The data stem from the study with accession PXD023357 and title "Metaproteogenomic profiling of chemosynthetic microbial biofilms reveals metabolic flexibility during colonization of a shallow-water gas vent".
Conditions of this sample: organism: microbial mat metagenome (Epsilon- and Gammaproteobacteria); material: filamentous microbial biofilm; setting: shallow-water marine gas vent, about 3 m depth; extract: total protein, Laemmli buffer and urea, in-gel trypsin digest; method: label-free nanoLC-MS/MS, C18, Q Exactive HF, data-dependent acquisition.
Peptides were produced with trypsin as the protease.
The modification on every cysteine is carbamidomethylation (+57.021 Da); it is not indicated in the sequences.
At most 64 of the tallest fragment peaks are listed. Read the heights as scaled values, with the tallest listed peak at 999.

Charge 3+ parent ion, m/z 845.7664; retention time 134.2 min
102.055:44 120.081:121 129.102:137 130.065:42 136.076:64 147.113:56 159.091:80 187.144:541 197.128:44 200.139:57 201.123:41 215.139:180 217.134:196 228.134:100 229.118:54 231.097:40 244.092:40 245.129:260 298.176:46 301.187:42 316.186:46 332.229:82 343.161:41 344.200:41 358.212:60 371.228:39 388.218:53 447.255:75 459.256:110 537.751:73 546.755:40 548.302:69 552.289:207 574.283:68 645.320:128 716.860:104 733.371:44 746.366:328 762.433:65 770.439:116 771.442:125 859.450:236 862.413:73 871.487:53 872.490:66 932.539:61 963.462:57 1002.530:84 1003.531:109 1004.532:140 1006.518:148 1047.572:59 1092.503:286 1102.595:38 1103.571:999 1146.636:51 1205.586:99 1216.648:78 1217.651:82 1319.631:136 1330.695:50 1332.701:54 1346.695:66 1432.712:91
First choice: KELSSSTETEINLPFITADASGPK (99%)
PTMs: none | Formula: C110H179N27O41 | Calculated mass: 2534.2752 Da | Error: +0.9 ppm | Share of listed intensity explained: 76% | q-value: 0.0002 | Order not fixed by the main ion series: K1-L3, S4-T7, G22-P23
Identified fragments:
- y11, 1103.571
- internal IT-CO, 187.144
- y8, 746.366
- b10, 1092.503
- internal PF, 245.129
- y9, 859.450
- y11²⁺, 552.289
- internal PF-CO, 217.134
- internal IT, 215.139
- y10, 1006.518
- y1-H2O, 129.102
- b12, 1319.631
- y7, 645.320
- immonium F, 120.081
- y5, 459.256
- b13²⁺, 716.860
- internal IN, 228.134
- b11, 1205.586
- b13, 1432.712
- y12 isotope, 1217.651
- y12, 1216.648
- b10-H2O²⁺, 537.751
- b8, 862.413
- y6, 574.283
- internal LPF, 358.212
- internal IN-CO, 200.139
- b9, 963.462
- y1, 147.113
- y4, 388.218
- y13, 1330.695
- b7, 733.371
- immonium E, 102.055
- internal IT-H2O, 197.128
- y3, 301.187
- internal LS, 201.123
- b10²⁺, 546.755
- internal TE, 231.097
- b3, 371.228